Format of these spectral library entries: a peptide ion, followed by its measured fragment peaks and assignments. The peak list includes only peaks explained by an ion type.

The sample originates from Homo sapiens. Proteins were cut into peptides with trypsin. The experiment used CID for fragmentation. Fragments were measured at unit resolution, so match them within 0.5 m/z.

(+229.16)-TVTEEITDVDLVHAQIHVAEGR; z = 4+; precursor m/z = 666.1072
232.2 : 7 (y2+), 395.3 : 7 (b5++)
432.2 : 13 (y4+), 451.9 : 17 (b6++)
490.9 : 11 (y9++), 515.3 : 8 (y14+++)
531.2 : 22 (y5+ or b3+), 553.7 : 7 (y15+++)
559.6 : 49 (y10++ or b8++), 587.5 : 37 (y16+++)
608.9 : 25 (y11++), 625.3 : 12 (y17+++)
660.2 : 14 (b4+), 711.3 : 12 (b17+++ or y19+++)
723.1 : 74 (y13++ or b11++), 744.2 : 9 (b18+++)
772.7 : 39 (y14++ or b12++), 789.3 : 66 (b5+)
811.0 : 16 (b20+++), 830.4 : 45 (y15++)
880.7 : 100 (y16++), 902.4 : 23 (b6+)
903.5 : 10 (b6+ isotope), 997.7 : 8 (b16++)
1118.4 : 10 (b8+)
Confidence: high